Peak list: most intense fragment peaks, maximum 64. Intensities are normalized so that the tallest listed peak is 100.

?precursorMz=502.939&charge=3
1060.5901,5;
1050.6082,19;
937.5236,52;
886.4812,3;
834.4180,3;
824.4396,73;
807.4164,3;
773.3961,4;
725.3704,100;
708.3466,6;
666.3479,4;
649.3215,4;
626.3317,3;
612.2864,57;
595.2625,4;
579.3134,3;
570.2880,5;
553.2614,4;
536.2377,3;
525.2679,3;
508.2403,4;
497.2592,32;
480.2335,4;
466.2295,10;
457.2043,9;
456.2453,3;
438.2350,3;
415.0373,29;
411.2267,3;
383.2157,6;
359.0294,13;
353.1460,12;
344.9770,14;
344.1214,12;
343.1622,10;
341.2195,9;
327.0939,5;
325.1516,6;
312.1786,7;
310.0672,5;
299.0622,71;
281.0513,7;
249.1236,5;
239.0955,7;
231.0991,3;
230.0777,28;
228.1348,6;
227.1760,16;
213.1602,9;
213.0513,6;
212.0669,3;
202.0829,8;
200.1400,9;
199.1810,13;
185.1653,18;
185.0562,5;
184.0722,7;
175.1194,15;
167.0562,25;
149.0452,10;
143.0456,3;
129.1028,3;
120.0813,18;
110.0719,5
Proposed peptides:
* NDNLLLVLDNAHR, 0.99
Mods: none
Elemental formula: C64H107N21O21
Matched intensity: 66%
Bonds covered: 11 of 12
Protein match: SEC-C domain-containing protein (HWQ14_16325, A0A7H8UI14)
Protein positions: 327-339
Neutral mass: 1505.795 Da
Ions assigned:
ion	m/z
imm(H)	110.0719
y1	175.1194
int LV-CO	185.1653
int LL-CO	199.1810
int NL-CO	200.1400
a2	202.0829
b2-H2O	212.0669
b2-NH3	213.0513
int LV	213.1602
int LL	227.1760
int NL	228.1348
b2	230.0777
y2	312.1786
b3-NH3	327.0939
int NLL	341.2195
int DNL	343.1622
b3	344.1214
y3	383.2157
int DNLL	456.2453
b4	457.2043
y4-NH3	480.2335
y4	497.2592
b5-NH3	553.2614
b5	570.2880
y5-NH3	595.2625
y5	612.2864
b6-NH3	666.3479
y6-NH3	708.3466
y6	725.3704
y7-NH3	807.4164
y7	824.4396
y8	937.5236
y9	1050.6082

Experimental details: Biological source: Enterobacter cloacae. Sample details: strain: ATCC 23355; material: cell lysate; extract: streptavidin enrichment of click-labelled proteins. The proteins were cleaved with trypsin. Mass spectrometer used: Q Exactive Plus. Where isotope peaks gave a fragment's charge, it was converted to its singly charged m/z.